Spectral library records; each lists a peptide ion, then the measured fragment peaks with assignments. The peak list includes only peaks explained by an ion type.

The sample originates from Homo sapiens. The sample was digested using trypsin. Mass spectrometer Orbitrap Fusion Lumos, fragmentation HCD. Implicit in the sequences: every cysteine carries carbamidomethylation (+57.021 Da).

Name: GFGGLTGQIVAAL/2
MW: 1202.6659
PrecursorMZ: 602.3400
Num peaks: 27
115.09 17 AA-28 internal
120.08 21 Imm-F
132.10 85 y1
143.08 36 AA internal
171.11 12 GL internal
177.10 48 a2
203.14 100 y2
205.10 18 b2
242.15 12 QI internal
274.18 17 y3
287.13 12 TGQ internal
299.17 9 GQI internal
319.14 9 b4
400.22 13 LTGQ internal
404.23 27 a5
432.22 16 b5
505.28 9 a6
515.26 14 b6-18
533.27 11 b6
700.34 20 b8-18
718.35 36 b8
813.43 36 b9-18
831.44 75 b9
912.49 14 b10-18
930.50 32 b10
983.53 15 b11-18
1001.54 26 b11
Estimated probability: 99%

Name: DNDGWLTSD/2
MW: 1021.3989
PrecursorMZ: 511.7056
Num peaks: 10
134.04 35 y1
159.09 21 Imm-W
203.07 19 y2-18
221.08 100 y2
230.08 17 b2
322.12 20 y3
359.14 13 DGW internal
402.13 13 b4
560.21 19 a5
588.20 15 b5
Estimated probability: 99%

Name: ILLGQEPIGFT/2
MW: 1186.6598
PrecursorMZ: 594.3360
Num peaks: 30
120.07 37 y1
120.08 100 Imm-F
177.10 33 GF-28 internal
183.15 12 PI-28 internal
186.09 6 GQ internal
199.18 38 a2
205.10 14 GF internal
211.14 8 PI internal
227.18 41 b2
249.12 10 y2-18
267.13 18 y2
268.17 9 PIG internal
299.17 12 LGQ internal
306.14 34 y3-18
315.13 8 GQE internal
340.26 5 b3
412.25 9 LLGQ internal
415.23 12 PIGF internal
428.21 13 LGQE internal
516.28 16 y5-18
525.34 8 b5
534.29 22 y5
626.39 5 a6
654.38 34 b6
751.43 16 b7
830.41 8 y8-18
864.52 11 b8
904.52 5 b9-17
921.54 35 b9
943.49 7 y9-18
Estimated probability: 99%